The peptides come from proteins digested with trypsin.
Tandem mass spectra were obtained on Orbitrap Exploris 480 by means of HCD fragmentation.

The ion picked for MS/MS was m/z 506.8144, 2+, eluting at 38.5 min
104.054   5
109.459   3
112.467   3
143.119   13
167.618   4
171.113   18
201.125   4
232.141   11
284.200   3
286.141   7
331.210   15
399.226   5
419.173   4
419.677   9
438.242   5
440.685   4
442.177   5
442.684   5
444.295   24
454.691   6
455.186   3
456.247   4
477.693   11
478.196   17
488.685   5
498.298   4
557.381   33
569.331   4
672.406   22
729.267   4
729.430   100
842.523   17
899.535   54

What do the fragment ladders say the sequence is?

Precursor record: m/z 506.8144 | charge 2+ | neutral mass 1011.614 Da.

The y series is read from the C-terminus and starts from water plus a proton (19.018):
y2 232.141: +213.123 = possibly G + R, or N + V (order not shown)
y3 331.210: +99.069 = V
y4 444.295: +113.085 = L/I
y5 557.381: +113.086 = L/I
y6 672.406: +115.025 = D
y7 729.430: +57.024 = G
y9 899.535: +170.105 = possibly A + V, or G + L/I (order not shown)
Step from the final y ion to the whole peptide (MH+): 113.09 = L/I

b ions: N-terminus first, starting mass one proton (1.007):
b2 171.113: +170.106 = possibly A + V, or G + L/I (order not shown)
b3 284.200: +113.087 = L/I
b5 456.247: +172.047 = possibly D + G (order not shown)
b6 569.331: +113.084 = L/I

Given the precursor mass, the b ion at 171.113 and the y ion at 899.535 break bonds that are 57.02 apart: G

What the steps support is LGLGDLLV[213.123]; they leave the rest open. L is written for L/I.

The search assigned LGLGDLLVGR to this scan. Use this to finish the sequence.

The gap of 213.123 is GR, calculated 213.123.
Whole peptide: calculated 1011.608 Da, measured 1011.614.

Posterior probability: 0.99
Ion assignments: a2 143.119; b2 171.113; y2 232.141; b3 284.200; internal-LGD 286.141; y3 331.210; internal-LGDL 399.226; b5-H2O 438.242; y4 444.295; b5 456.247; precursor-NH3 2+ 498.298; y5 557.381; b6 569.331; y6 672.406; y7 729.430; y9 899.535